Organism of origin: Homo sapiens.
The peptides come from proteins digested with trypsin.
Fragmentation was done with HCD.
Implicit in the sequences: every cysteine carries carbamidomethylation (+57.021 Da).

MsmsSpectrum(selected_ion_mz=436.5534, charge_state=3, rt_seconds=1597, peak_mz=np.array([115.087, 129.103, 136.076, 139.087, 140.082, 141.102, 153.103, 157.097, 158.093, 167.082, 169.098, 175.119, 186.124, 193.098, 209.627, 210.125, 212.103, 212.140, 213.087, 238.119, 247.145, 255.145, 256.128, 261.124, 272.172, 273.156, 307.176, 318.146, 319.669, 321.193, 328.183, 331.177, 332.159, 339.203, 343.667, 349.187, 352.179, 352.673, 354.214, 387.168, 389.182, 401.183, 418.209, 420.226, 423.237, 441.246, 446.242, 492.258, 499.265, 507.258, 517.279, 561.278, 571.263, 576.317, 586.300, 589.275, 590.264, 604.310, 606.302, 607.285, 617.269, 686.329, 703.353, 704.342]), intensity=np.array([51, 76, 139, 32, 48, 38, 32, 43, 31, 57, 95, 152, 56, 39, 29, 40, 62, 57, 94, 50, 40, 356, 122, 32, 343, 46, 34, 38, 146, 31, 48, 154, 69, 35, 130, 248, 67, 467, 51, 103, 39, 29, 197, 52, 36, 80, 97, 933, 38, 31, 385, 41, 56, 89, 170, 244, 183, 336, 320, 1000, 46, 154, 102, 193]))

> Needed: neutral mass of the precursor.
Subtract 1.00728 from the m/z and multiply the result by 3: 1306.638 Da.

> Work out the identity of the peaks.
136.076 is imm(Y) | 158.093 is y1-NH3 | 169.098 is b2-NH3 | 175.119 is y1 | 186.124 is b2 | 213.087 is internal PN[Deamidated] | 238.119 is y4-NH3++ | 255.145 is y2-NH3 | 256.128 is internal PAS | 261.124 is internal YP | 272.172 is y2 | 318.146 is internal GYP | 321.193 is a3 | 331.177 is b3-H2O | 332.159 is b3-NH3 | 349.187 is b3 | 352.673 is y6++ | 389.182 is internal GYPA | 418.209 is y3-NH3 | 446.242 is b4 | 492.258 is y4 | 499.265 is b5-H2O | 517.279 is b5 | 576.317 is a6 | 586.300 is b6-H2O | 604.310 is b6 | 607.285 is y5 | 704.342 is y6

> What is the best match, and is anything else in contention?
KGYPASPN[Deamidated]GYPR
Est. probability: 0.95